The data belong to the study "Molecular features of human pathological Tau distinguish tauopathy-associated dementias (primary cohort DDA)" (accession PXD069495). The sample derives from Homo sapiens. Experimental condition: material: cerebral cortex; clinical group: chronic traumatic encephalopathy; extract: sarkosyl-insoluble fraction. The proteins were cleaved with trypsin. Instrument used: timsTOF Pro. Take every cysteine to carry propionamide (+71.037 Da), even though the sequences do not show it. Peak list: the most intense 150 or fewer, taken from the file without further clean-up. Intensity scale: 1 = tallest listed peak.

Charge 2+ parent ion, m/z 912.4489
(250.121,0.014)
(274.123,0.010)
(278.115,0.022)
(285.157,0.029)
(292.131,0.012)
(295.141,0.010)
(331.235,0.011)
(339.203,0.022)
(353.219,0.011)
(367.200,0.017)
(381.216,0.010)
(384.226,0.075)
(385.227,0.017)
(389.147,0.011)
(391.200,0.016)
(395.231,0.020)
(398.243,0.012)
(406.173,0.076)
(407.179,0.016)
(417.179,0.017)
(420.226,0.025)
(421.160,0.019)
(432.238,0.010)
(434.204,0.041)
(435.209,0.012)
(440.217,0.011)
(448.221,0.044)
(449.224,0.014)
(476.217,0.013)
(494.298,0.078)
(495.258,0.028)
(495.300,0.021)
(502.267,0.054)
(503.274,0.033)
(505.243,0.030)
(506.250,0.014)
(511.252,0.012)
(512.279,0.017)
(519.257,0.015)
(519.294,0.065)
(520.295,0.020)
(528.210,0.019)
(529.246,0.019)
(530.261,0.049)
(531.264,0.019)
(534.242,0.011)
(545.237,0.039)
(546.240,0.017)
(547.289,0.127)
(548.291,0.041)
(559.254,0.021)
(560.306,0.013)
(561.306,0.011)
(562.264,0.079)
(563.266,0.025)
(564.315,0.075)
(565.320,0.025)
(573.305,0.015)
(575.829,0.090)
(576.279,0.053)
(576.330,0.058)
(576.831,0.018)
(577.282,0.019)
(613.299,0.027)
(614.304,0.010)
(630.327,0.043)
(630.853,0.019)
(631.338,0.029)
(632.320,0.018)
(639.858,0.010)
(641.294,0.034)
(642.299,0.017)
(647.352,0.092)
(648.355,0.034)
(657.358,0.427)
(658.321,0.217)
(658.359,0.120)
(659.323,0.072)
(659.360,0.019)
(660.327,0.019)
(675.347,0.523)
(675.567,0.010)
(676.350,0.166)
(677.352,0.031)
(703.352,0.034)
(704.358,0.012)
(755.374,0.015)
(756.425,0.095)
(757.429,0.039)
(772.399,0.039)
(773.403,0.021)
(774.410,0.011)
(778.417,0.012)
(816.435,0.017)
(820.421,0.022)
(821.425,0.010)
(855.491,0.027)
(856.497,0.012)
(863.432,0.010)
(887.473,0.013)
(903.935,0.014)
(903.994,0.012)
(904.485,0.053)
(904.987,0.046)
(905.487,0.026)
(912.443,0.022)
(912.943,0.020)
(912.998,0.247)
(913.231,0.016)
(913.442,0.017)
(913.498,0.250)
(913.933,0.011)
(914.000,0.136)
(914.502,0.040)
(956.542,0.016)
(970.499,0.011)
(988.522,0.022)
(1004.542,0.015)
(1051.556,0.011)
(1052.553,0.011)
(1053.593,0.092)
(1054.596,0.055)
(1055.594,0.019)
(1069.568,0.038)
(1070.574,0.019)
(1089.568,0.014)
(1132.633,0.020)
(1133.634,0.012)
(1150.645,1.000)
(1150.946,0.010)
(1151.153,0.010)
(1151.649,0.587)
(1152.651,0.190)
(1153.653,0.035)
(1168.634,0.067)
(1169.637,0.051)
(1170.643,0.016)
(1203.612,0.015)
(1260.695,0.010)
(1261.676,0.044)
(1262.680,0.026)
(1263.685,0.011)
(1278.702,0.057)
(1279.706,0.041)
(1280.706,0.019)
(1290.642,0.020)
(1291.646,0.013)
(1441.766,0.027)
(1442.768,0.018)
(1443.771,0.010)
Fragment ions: 274.123: b2+ | 421.160: b3+ | 432.238: y3+ | 506.250: a4+ | 534.242: b4+ | 632.320: y5+ | 703.352: y6+ | 704.358: y6+ iso1 | 816.435: y7+ | 887.473: y8+ | 903.935: parent-NH3++ | 912.443: parent++ | 912.943: parent++ iso1 | 913.442: parent++ iso2 | 988.522: y9+ | 1089.568: y10+ | 1203.612: y11+ | 1290.642: y12+ | 1291.646: y12+ iso1
Matches:
1. VCM(+15.99)LSNTTAIAEAWAR 90%
Modifications: oxidation on M3 | Elemental formula: C77H126N22O25S2 | Theoretical neutral mass: 1822.8706 Da | Share of listed intensity explained: 4% | Termini: one end was not made by the enzyme | Order not shown by the fragments: V1-C2, E12-A13, W14-R16